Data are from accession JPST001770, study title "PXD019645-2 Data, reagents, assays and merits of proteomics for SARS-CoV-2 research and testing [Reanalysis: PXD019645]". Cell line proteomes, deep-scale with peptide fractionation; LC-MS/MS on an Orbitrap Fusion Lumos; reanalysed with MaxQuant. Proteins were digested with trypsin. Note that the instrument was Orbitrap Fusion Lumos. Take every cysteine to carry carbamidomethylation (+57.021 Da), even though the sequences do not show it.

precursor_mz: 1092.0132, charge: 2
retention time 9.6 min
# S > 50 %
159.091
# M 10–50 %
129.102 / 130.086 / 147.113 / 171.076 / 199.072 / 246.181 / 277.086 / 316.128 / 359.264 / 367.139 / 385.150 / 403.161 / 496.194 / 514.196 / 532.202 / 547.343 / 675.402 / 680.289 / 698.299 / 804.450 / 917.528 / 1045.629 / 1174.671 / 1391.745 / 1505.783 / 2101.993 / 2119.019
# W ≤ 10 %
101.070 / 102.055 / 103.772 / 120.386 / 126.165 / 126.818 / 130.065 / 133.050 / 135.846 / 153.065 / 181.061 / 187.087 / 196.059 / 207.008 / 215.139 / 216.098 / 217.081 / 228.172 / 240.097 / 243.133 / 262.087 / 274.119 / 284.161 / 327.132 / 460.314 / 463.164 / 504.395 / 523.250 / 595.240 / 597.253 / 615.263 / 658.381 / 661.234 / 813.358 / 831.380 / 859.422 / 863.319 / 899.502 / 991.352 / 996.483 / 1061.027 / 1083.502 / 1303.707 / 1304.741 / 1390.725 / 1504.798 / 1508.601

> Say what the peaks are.
147.113 [y1 +K], 246.181 [y2 +V], 359.264 [y3 +I], 460.314 [y4 +T], 547.343 [y5 +S], 675.402 [y6 +Q], 804.450 [y7 +E], 917.528 [y8 +L], 1045.629 [y9 +K], 1174.671 [y10 +E], 1303.707 [y11 +E], 1390.725 [y12 +S], 1504.798 [y13 +N], 217.081 [b2 +ES], 403.161 [b3 +W], 532.202 [b4 +E], 1508.601 [b12], 129.102 [y1-H2O], 130.086 [y1-NH3], 228.172 [y2-H2O], 658.381 [y6-NH3], 199.072 [b2-H2O], 385.150 [b3-H2O], 514.196 [b4-H2O], 661.234 [b5-H2O], 991.352 [b8-H2O], 102.055 [a1], 1083.502 [p-NH3 2+], 215.139 [int TI], 216.098 [int QS], 243.133 [int LE], 262.087 [int M(ox)N], 274.119 [int SW], 277.086 [int EM(ox)], 316.128 [int WE], 463.164 [int WEM(ox)], 101.070 [immonium Q], 159.091 [immonium W]

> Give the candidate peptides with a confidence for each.
ESWEM(ox)NSEEKLEQSTIVK (prob. 0.99)

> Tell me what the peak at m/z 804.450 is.
The ion y7 gives the peak at m/z 804.450; it corresponds to the last 7 residues (EQSTIVK), charge 1+.

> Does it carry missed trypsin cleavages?
1 skipped, after K10.

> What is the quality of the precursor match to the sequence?
Since the calculated m/z is 1092.0123, the error works out to +0.9 ppm.

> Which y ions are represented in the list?
y1, y2, y3, y4, y5, y6, y7, y8, y9, y10, y11, y12 and y13.